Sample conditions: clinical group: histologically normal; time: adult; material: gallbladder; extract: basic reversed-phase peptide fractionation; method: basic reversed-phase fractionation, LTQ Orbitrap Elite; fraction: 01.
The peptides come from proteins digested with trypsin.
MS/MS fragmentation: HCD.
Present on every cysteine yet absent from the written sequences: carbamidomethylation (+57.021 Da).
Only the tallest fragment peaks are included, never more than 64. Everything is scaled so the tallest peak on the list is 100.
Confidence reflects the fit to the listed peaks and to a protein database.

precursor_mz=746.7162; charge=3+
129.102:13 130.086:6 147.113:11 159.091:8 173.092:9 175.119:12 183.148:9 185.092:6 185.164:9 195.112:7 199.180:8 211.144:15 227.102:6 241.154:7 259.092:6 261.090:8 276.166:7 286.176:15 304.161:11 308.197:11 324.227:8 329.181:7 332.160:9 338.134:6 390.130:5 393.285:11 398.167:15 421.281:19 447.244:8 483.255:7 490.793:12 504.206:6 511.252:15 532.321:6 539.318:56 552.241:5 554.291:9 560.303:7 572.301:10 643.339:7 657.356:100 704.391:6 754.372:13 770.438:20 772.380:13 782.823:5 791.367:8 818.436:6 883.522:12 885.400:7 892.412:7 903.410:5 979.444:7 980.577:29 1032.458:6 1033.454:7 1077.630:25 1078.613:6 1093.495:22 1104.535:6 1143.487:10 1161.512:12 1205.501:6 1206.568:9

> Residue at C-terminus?
Lysine, i.e. K.

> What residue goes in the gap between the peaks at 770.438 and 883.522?
Subtraction gives 113.084, which matches the residue mass of leucine or isoleucine (L/I) (113.084).

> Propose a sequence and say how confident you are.
ESNKLAEMEEPPLLPGENIK
Posterior probability: 99%

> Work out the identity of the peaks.
657.356 y6+; 539.318 y10++; 980.577 y9+; 1077.630 y10+; 770.438 y7+; 421.281 PPLL internal; 398.167 PGEN internal; 211.144 PL internal; 511.252 PGENI internal; 772.380 b7+; 754.372 b7-H2O+; 129.102 y1-H2O+; 490.793 y9++; 1161.512 b10+; 883.522 y8+; 147.113 y1+; 308.197 PPL internal; 572.301 b5+; 1143.487 b10-H2O+; 183.148 PL-CO internal; 554.291 b5-H2O+; 324.227 PLL internal; 261.090 EM internal; 195.112 PP internal; 560.303 y5+; 643.339 b6+; 329.181 y6++; 1033.454 b9+ M+1; 227.102 EP internal; 130.086 y1-NH3+; 1032.458 b9+; 259.092 EE internal; 390.130 EME internal

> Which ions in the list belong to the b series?
b5, b6, b7, b9 and b10.

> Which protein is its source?
Phosphatidylinositol-3,5-bisphosphate 3-phosphatase MTMR2 (MTMR2, Q13614), residues 66 to 85.